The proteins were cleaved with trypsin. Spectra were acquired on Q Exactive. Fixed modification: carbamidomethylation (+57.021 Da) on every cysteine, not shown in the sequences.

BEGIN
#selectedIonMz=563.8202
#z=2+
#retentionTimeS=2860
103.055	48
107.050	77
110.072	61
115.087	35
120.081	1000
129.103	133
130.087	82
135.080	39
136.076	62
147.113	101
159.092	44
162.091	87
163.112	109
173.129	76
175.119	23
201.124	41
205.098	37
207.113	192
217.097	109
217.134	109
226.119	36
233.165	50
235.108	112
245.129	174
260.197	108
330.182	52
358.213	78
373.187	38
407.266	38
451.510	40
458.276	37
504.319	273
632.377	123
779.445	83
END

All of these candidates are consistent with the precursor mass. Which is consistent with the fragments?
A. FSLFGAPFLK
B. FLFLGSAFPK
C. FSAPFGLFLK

Answer: A
b and y ions matched: 7 for A, 1 for B and 4 for C.

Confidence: 0.99
Interpreted peaks: imm. F 120.08 | y1-H2O 129.10 | y1-NH3 130.09 | y1 147.11 | int. SL-CO 173.13 | int. SL 201.12 | int. FG 205.10 | a2 207.11 | b2-H2O 217.10 | int. PF-CO 217.13 | int. GAP 226.12 | b2 235.11 | int. PF 245.13 | y2 260.20 | b3-H2O 330.18 | int. PFL 358.21 | int. FGAP 373.19 | y3 407.27 | y4 504.32 | y6 632.38 | y7 779.45